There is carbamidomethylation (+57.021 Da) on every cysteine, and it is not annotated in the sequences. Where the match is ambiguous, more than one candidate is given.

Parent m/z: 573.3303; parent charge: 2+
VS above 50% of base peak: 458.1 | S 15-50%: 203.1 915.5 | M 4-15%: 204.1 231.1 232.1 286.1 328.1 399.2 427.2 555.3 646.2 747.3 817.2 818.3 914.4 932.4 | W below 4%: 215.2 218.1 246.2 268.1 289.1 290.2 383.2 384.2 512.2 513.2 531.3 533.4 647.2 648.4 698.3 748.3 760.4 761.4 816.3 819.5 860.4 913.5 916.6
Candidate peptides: {"TALITGASGGIGK": "90%"}
Modified residues: none
Formula: C49H88N14O17
Backbone bonds with an ion: 4 of 12
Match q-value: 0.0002
Species: Bacillus subtilis
Residues the ladder does not order: T1-L3, G6-I11, G12-K13
Matched peaks: y2 204.1, y8 646.2, y9 747.3, y10 860.4, b3 286.1, b4 399.2, b3-H2O 268.1, a11 914.4, y9+i 748.3

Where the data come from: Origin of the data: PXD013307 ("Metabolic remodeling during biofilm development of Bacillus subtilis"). Sample species: Bacillus subtilis subsp. subtilis NCIB 3610 = ATCC 6051 = DSM 10. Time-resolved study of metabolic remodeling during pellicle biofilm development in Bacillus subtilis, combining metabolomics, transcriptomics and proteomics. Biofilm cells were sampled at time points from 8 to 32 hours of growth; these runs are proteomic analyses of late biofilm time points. Recorded for this sample: strain: NCIB 3610; material: pellicle biofilm cells; time: 32 h. Enzyme used for proteolysis: trypsin. Fragmentation by HCD. Fragment masses are of low resolution, good to about 0.5 m/z.